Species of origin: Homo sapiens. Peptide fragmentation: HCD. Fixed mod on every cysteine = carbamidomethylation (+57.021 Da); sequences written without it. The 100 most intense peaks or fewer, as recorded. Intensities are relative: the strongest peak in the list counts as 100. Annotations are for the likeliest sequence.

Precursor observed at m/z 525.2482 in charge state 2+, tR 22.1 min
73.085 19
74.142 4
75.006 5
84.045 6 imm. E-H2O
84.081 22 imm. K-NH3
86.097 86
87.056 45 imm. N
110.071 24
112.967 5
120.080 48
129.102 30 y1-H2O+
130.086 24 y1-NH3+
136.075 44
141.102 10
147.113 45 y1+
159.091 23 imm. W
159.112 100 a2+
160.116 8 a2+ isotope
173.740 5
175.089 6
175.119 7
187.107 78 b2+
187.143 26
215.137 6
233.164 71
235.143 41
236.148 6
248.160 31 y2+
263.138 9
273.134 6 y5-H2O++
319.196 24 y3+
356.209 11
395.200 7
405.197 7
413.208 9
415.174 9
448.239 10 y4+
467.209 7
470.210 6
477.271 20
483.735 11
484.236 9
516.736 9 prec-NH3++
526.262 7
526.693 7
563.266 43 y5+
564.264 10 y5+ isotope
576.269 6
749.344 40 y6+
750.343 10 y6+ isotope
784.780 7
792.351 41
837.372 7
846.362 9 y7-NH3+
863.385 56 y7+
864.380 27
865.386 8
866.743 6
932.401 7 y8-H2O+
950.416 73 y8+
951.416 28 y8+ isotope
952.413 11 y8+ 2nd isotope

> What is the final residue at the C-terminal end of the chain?
Lysine, symbol K.

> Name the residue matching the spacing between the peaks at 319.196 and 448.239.
The two peaks differ by 129.043; this matches glutamate (E), residue mass 129.043.

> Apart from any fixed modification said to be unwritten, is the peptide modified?
Modifications to report: none.

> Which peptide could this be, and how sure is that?
VSNWDEATK (confidence 99%)